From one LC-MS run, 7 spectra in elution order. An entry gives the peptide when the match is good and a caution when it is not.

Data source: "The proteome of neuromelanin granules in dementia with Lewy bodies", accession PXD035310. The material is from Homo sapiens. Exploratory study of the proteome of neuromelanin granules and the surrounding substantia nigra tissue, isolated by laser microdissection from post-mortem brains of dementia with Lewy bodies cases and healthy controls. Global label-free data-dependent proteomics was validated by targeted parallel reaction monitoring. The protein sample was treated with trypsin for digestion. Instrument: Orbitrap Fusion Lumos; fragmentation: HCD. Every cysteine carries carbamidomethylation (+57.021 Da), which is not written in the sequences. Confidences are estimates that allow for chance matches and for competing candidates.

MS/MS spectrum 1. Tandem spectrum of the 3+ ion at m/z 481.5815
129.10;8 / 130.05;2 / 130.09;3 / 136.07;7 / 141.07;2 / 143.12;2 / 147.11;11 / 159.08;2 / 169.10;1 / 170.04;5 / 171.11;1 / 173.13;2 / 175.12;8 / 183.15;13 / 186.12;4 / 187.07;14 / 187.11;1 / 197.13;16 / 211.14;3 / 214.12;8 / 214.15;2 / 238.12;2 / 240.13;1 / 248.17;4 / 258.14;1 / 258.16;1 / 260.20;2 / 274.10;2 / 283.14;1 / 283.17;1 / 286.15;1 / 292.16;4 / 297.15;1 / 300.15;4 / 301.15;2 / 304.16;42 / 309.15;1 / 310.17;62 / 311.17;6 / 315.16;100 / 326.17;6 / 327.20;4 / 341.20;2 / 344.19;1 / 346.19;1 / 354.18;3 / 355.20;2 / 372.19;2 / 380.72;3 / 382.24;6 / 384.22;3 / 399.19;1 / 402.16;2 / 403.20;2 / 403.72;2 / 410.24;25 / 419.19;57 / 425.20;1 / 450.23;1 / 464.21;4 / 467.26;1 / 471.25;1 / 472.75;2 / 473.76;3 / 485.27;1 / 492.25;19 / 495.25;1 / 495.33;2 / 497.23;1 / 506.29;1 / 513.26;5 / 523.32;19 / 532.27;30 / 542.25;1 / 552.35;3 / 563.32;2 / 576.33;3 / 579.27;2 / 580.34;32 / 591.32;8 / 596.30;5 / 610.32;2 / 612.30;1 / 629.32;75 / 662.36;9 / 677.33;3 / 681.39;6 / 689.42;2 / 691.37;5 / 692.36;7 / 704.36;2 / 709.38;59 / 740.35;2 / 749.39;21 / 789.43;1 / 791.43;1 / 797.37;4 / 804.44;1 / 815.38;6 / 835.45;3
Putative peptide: none found

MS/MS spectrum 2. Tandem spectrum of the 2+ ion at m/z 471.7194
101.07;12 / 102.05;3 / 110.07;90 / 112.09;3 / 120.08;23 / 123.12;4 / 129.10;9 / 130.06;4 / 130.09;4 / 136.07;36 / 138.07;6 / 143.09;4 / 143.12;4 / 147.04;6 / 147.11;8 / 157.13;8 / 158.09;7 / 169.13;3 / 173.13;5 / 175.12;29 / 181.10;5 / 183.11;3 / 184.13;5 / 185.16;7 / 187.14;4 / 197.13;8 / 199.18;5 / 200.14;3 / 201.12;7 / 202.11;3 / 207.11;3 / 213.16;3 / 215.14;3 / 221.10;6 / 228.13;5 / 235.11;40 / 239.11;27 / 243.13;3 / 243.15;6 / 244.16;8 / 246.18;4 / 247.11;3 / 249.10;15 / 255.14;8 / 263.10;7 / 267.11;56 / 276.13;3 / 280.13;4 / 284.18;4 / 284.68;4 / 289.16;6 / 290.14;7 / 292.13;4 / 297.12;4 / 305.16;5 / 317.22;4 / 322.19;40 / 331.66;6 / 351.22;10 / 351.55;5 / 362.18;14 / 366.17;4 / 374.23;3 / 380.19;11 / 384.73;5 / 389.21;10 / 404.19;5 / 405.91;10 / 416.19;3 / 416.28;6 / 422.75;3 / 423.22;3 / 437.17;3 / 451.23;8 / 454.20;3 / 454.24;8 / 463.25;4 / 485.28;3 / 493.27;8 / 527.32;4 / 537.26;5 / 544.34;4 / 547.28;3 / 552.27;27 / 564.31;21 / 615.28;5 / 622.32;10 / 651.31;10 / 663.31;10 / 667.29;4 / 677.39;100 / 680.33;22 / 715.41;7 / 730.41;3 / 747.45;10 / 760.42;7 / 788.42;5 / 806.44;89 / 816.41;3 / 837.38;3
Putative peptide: DFQYVDR 70%; else something else 30%
Assigned peaks: {"y1": 175.12, "y2": 290.14, "y3": 389.21, "y4": 552.27, "y5": 680.33, "b2": 263.10, "y1-NH3": 158.09, "y5-NH3": 663.31, "y5-H2O++": 331.66, "a2": 235.11, "immonium Q": 101.07, "immonium R-NH3": 112.09, "immonium F": 120.08, "immonium Y": 136.07}
Likely also present: HELIEFR [z=2] - b2 267.11, y2 322.19, b3 380.19, y3 451.23, b4 493.27, y4 564.31, b5 622.32, y5 677.39, y6 806.44

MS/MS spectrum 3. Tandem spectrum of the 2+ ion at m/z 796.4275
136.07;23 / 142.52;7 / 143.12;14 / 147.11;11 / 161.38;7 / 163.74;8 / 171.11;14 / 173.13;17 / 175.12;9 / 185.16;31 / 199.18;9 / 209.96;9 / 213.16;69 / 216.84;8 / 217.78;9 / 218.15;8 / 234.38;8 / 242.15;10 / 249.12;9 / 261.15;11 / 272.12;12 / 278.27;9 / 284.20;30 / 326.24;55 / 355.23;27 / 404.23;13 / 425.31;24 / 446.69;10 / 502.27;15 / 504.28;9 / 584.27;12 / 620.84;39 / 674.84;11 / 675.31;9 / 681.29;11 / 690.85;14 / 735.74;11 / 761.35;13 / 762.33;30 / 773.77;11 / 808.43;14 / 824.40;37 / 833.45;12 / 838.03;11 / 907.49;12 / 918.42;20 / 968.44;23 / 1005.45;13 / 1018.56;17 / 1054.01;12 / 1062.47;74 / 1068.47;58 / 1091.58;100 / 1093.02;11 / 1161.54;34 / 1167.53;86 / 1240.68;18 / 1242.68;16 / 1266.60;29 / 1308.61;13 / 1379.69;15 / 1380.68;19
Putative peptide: VLLVVDEPHADWAK 99%
Assigned peaks: {"y1": 147.11, "y2": 218.15, "y3": 404.23, "y7": 824.40, "y9": 1068.47, "y10": 1167.53, "y10++": 584.27, "y11": 1266.60, "y12": 1379.69, "b2": 213.16, "b3": 326.24, "b4": 425.31, "a2": 185.16, "y12 isotope": 1380.68}

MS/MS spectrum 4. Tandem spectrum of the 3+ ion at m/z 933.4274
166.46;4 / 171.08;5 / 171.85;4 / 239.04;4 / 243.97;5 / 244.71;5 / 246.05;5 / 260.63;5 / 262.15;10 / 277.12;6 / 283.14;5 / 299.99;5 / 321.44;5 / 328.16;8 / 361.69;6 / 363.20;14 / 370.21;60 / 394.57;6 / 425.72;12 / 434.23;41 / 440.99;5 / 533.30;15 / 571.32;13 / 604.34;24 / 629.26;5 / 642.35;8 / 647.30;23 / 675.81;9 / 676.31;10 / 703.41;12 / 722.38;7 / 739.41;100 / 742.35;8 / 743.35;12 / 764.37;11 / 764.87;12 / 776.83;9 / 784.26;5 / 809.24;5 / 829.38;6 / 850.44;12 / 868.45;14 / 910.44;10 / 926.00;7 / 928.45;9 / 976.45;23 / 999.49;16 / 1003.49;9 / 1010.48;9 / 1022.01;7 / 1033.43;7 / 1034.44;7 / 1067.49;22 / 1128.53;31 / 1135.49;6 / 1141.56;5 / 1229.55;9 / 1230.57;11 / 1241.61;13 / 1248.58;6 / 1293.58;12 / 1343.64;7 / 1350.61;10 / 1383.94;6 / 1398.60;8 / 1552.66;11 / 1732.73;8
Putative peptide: GAGAASSTDSLDTLSNGPEGCM[Oxidation]VAVATSR 90%
Assigned peaks: {"y2": 262.15, "y3": 363.20, "y4": 434.23, "y5": 533.30, "y6": 604.34, "y7": 703.41, "y8": 850.44, "y8++": 425.72, "y9": 1010.48, "y10": 1067.49, "y12": 1293.58, "y12++": 647.30, "y13": 1350.61, "y13++": 675.81, "b5": 328.16, "b12": 1033.43, "y10-CH4SO": 1003.49, "b14-H2O": 1229.55, "y13++ isotope": 676.31, "b12 isotope": 1034.44}

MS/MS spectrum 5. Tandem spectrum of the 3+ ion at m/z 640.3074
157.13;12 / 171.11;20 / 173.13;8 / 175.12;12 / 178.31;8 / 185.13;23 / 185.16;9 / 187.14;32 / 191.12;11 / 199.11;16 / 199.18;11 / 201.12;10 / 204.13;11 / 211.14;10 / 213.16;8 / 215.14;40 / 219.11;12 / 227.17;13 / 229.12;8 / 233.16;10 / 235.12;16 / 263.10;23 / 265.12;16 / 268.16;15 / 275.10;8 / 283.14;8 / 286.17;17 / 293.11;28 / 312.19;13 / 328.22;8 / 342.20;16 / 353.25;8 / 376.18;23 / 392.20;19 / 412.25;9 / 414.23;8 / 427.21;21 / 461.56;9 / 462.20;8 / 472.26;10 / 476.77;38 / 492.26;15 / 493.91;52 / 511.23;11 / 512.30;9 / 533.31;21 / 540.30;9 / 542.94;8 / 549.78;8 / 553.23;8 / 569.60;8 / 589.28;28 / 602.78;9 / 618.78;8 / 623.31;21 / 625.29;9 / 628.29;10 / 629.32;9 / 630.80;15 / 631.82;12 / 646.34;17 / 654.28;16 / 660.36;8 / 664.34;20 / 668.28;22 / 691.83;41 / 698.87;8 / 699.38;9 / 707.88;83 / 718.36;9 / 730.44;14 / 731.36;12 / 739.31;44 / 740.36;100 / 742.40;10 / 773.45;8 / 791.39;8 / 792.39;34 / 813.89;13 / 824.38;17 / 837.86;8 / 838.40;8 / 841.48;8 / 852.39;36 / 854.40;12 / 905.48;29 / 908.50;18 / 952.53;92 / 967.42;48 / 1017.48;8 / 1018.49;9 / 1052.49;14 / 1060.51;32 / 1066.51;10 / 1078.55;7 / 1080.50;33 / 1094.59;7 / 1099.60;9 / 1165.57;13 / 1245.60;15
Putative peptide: not identified

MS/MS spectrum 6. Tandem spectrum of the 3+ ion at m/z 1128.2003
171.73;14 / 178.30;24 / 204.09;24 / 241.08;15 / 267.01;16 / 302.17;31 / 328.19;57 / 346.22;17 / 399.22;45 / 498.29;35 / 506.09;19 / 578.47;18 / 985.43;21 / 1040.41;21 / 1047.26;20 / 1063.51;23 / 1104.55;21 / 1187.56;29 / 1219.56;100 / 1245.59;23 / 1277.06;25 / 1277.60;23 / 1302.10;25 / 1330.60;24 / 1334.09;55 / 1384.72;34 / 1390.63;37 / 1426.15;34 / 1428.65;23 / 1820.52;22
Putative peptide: no confident match

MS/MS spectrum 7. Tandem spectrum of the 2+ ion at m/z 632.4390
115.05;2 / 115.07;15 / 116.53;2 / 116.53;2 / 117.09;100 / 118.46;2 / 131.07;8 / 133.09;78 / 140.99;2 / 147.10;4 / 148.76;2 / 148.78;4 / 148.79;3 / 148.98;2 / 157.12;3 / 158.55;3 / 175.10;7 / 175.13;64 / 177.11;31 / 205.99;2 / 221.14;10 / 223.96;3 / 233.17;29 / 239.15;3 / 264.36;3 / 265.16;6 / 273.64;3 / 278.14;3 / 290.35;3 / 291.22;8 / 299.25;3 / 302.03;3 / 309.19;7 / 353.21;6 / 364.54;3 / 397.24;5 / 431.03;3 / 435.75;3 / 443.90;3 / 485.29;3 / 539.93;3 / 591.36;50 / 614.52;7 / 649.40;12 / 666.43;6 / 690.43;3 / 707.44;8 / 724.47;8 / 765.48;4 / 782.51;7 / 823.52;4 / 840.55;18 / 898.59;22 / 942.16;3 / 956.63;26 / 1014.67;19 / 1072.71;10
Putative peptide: none found